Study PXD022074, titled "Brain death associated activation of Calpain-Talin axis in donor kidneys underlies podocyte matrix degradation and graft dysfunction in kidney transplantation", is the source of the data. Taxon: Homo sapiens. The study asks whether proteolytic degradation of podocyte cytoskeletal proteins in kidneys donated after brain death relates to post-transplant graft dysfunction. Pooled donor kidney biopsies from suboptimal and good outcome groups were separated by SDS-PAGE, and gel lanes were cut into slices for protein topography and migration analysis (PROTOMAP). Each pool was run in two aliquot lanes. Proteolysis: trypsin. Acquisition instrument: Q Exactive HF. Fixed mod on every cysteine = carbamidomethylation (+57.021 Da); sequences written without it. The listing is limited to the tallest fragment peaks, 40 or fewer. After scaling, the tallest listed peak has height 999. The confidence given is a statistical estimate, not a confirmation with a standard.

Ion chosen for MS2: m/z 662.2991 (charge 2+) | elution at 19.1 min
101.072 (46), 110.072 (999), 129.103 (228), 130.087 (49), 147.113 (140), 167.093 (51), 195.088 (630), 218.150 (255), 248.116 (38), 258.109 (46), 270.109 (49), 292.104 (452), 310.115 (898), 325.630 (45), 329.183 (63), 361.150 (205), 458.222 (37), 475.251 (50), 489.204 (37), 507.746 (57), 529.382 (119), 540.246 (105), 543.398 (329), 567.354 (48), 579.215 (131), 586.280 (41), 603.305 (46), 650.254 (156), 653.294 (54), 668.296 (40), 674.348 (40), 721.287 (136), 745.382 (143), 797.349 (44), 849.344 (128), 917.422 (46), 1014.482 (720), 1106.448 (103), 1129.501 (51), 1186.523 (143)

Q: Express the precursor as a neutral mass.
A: 1322.584 Da, from (m/z − 1.00728) × 2.

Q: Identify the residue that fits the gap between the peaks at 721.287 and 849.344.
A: A difference of 128.057 is observed; it matches glutamine (Q), residue mass 128.059.

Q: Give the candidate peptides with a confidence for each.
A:
* HGDPGDAAQQEAK (prob. 99%)

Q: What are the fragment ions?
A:
immonium H	110.07
b3+	310.12
y10+	1014.48
b2+	195.09
b3-H2O+	292.10
y2+	218.15
y1-H2O+	129.10
b8++	361.15
b7+	650.25
y12+	1186.52
y7+	745.38
y1+	147.11
b8+	721.29
b6+	579.22
b9+	849.34
b11+	1106.45
y3-H2O+	329.18
y10++	507.75
precursor-H2O++	653.29
y11+	1129.50
a2+	167.09
y4+	475.25
y1-NH3+	130.09
int GDP	270.11
y9+	917.42
y5+	603.31
immonium Q	101.07
int QE	258.11
b7++	325.63
y5-NH3+	586.28
y6+	674.35
y4-NH3+	458.22
b10++	489.20

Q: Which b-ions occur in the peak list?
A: b2, b3, b6, b7, b8, b9, b10 and b11.

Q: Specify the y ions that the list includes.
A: y1, y2, y4, y5, y6, y7, y9, y10, y11 and y12.

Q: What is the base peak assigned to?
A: The peak at m/z 110.072 comes from immonium H, that is, the immonium ion of histidine.

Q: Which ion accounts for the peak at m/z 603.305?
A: Identity of m/z 603.305: y5+ - the last 5 residues (QQEAK), charge 1+.